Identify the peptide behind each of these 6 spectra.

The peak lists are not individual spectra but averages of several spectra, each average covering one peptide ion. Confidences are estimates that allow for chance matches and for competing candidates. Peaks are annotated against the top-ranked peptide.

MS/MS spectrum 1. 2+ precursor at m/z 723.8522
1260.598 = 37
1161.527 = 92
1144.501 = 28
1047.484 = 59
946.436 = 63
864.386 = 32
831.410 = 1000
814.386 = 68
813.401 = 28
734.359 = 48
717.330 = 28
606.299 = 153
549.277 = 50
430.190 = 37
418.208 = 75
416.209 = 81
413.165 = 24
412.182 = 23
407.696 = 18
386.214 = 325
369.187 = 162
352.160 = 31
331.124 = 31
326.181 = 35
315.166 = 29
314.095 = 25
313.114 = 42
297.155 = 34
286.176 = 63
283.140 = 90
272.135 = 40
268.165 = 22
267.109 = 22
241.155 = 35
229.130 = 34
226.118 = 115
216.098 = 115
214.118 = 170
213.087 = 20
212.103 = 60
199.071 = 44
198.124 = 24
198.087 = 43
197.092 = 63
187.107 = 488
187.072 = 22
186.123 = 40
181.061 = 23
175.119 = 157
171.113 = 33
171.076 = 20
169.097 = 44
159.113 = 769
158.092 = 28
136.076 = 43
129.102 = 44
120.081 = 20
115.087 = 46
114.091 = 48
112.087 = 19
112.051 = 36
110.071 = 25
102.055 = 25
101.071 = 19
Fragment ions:
Q immonium	101.07
R-NH3 immonium	112.09
Y immonium	136.08
y1-NH3	158.09
a2	159.11
b2-H2O	169.10
y1	175.12
internal-VN-CO	186.12
b2	187.11
internal-NT-H2O	198.09
internal-PQ-CO	198.12
internal-PN	212.10
internal-DP	213.09
internal-VN	214.12
internal-NT	216.10
internal-PQ	226.12
b3-H2O	268.17
y2-NH3	272.14
internal-PQG	283.14
b3	286.18
internal-VNT-H2O	297.16
internal-NTD-H2O	313.11
internal-VNT	315.17
internal-NTD	331.12
y3-NH3	369.19
y3	386.21
y7-NH3^2+	407.70
y7^2+	416.21
internal-VNTD	430.19
y4	549.28
y5	606.30
y6-NH3	717.33
y6	734.36
y7-NH3	814.39
y7	831.41
y8	946.44
y9	1047.48
y10-NH3	1144.50
y10	1161.53
y11	1260.60
Call: SVVNTDPQGYPNR
Est. probability: 99%

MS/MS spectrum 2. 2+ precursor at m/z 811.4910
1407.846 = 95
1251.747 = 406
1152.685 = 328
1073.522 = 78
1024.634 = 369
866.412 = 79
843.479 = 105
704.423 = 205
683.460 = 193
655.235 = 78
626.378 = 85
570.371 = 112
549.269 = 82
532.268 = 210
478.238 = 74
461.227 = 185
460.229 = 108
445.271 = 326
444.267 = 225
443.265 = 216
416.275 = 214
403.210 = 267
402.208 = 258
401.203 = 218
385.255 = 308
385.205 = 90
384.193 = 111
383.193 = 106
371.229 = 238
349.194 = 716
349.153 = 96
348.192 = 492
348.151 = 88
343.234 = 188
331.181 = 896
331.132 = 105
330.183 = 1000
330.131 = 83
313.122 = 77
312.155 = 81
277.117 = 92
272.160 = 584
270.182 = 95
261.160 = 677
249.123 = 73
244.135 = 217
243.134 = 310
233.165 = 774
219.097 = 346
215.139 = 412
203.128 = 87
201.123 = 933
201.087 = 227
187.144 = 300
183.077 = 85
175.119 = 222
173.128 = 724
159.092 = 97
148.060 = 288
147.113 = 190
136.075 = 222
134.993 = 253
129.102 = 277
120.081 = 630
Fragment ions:
y1	175.12
a2	187.14
b2	215.14
internal-LGV	270.18
b3	272.16
a4	343.23
b4	371.23
y3	385.26
y5	570.37
y11^2+	626.38
y6	683.46
y13^2+	704.42
y9	1024.63
y10	1152.69
y11	1251.75
y13	1407.85
Call: TLGVVQNNIIGKPIR
Est. probability: 99%

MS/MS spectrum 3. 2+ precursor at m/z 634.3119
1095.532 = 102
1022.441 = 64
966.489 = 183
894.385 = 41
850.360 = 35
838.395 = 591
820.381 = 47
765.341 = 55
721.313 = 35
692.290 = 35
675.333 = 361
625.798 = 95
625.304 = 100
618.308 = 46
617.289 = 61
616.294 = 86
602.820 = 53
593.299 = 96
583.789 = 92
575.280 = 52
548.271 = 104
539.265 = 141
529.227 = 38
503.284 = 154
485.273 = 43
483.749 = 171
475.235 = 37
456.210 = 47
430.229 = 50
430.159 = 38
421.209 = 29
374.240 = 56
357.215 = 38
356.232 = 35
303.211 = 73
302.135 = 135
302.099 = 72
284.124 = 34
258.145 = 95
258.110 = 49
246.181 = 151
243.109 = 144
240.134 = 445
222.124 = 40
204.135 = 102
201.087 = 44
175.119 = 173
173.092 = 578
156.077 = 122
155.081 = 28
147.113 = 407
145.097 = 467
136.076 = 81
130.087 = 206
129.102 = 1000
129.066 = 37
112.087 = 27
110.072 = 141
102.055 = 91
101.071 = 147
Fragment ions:
Q immonium	101.07
E immonium	102.06
y1-H2O	129.10
y1-NH3	130.09
Y immonium	136.08
a2	145.10
y1	147.11
b2-H2O	155.08
b2	173.09
internal-AE	201.09
internal-EK-H2O	240.13
y2	246.18
internal-EQ	258.11
internal-EK	258.15
b3-H2O	284.12
internal-GDE	302.10
b3	302.14
y3-H2O	356.23
y3-NH3	357.22
y3	374.24
internal-EKY	421.21
internal-GDEQ	430.16
b4	430.23
y8-NH3^2+	475.24
y8^2+	483.75
y4-H2O	485.27
y4	503.28
y9-H2O^2+	539.27
y9^2+	548.27
b5-H2O	575.28
y10^2+	583.79
b5	593.30
y5	618.31
p-H2O^2+	625.30
p-NH3^2+	625.80
y6	675.33
b7	765.34
y7-H2O	820.38
y7	838.40
b8	894.39
y8	966.49
b9	1022.44
y9	1095.53
Call: TAEKYGDEQVK
Est. probability: 99%

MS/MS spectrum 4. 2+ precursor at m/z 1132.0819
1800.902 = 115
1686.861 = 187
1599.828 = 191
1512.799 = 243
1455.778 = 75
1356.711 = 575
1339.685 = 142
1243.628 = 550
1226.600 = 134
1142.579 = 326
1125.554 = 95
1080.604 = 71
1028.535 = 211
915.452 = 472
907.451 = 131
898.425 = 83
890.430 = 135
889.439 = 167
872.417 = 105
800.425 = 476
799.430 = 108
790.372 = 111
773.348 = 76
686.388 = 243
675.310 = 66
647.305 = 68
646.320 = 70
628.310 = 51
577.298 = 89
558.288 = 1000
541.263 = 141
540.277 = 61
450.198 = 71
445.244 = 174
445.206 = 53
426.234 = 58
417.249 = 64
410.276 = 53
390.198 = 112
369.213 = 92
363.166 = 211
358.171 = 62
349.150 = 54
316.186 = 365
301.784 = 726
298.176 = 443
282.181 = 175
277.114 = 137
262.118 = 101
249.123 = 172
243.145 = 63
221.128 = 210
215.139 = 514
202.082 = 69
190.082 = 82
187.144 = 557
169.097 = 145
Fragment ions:
internal-PA	169.10
a2	187.14
y2	190.08
internal-NS	202.08
b2	215.14
internal-TF-CO	221.13
internal-NK	243.15
internal-TF	249.12
internal-FN	262.12
y3	277.11
internal-PAL	282.18
b3-H2O	298.18
b3	316.19
internal-FNS	349.15
internal-DNK	358.17
internal-TFN	363.17
internal-PALS	369.21
y4	390.20
internal-KPAL	410.28
internal-PALSG	426.23
b4-H2O	445.24
internal-TFNS	450.20
y6-H2O	540.28
y6-NH3	541.26
y6	558.29
b5	577.30
b6-H2O	646.32
b6-NH3	647.31
y7	686.39
b8-H2O	790.37
y8	800.43
b9-H2O	889.44
b9-NH3	890.43
y9-NH3	898.43
b9	907.45
y9	915.45
y10	1028.54
y11-NH3	1125.55
y11	1142.58
y12-NH3	1226.60
y12	1243.63
y13-NH3	1339.69
y13	1356.71
y14	1455.78
y15	1512.80
y16	1599.83
y17	1686.86
y18	1800.90
Call: TLTFNSSGVLTNIDNKPALSGN
Est. probability: 99%

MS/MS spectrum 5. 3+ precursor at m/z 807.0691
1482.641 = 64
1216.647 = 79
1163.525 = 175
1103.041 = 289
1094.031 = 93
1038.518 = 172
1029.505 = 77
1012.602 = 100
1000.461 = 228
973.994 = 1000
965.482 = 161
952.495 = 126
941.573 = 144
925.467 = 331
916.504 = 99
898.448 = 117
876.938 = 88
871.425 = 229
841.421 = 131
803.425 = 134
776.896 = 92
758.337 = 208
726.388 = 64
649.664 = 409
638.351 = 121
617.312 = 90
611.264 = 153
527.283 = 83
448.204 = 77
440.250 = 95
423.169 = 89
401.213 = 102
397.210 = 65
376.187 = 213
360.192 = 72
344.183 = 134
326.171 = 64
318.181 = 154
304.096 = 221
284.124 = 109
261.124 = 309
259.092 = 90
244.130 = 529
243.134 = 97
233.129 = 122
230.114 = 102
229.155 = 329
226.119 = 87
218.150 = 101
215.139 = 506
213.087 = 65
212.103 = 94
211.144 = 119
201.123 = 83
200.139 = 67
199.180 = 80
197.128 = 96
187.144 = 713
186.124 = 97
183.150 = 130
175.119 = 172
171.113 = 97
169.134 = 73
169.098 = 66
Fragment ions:
internal-PA	169.10
y1	175.12
a2	187.14
b2-H2O	197.13
b2	215.14
internal-LE	243.13
internal-EE	259.09
b3-H2O	326.17
b3	344.18
y3	401.21
y11^2+	726.39
y12^2+	776.90
y13^2+	841.42
y14^2+	876.94
y15^2+	925.47
y16-NH3^2+	965.48
y16^2+	973.99
y17-H2O^2+	1029.51
y17^2+	1038.52
y18-H2O^2+	1094.03
y18^2+	1103.04
Call: TLEEPPAETWFFLATREPER
Est. probability: 99%

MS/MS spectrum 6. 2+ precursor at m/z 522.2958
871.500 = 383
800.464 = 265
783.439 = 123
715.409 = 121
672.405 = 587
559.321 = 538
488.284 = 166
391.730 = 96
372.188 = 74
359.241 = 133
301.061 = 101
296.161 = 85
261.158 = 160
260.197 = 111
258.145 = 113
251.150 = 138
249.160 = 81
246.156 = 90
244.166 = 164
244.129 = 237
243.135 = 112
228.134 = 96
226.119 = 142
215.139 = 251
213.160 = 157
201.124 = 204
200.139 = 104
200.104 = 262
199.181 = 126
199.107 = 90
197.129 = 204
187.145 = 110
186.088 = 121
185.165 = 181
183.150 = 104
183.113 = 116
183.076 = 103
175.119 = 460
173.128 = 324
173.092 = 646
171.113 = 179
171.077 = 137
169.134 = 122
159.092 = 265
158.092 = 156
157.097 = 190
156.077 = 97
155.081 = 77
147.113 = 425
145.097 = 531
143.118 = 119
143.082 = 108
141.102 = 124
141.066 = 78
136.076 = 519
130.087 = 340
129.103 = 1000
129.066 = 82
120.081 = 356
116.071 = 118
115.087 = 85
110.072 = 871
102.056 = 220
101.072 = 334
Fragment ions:
Q immonium	101.07
E immonium	102.06
a2	145.10
b2-H2O	155.08
y1-NH3	158.09
b2	173.09
y1	175.12
b3-H2O	226.12
b3	244.13
y2	246.16
y3	359.24
b4	372.19
y7-H2O^2+	391.73
y4	488.28
y5	559.32
y6	672.41
y7-NH3	783.44
y7	800.46
y8	871.50
Call: TAAQLAEIAR
Est. probability: 99%

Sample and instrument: Sample organism: Escherichia coli. MS2 fragmentation method: HCD.